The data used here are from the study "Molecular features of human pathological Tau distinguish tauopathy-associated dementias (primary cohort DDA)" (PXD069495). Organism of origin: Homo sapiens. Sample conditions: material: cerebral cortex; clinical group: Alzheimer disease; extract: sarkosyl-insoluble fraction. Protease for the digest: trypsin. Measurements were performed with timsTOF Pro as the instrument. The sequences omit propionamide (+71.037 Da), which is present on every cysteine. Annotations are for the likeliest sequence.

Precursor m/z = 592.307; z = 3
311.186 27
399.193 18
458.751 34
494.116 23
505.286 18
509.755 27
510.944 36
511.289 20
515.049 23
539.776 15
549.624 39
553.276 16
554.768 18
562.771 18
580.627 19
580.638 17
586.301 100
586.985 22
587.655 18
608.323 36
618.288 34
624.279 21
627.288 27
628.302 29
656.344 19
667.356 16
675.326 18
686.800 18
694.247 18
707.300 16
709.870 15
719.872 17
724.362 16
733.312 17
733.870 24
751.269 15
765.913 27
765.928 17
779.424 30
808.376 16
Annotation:
779.42: y7
765.91: y14^2+
510.94: y14^3+
562.77: b11^2+
627.29: b12^2+ +E
618.29: b12-H2O^2+
724.36: b14-H2O^2+
586.30: precursor-H2O^3+
Top candidate: EN(deam)AKAKTDHGAEIVYK (confidence 60%); or none of these (confidence 40%)
Observed mass: 1773.899 Da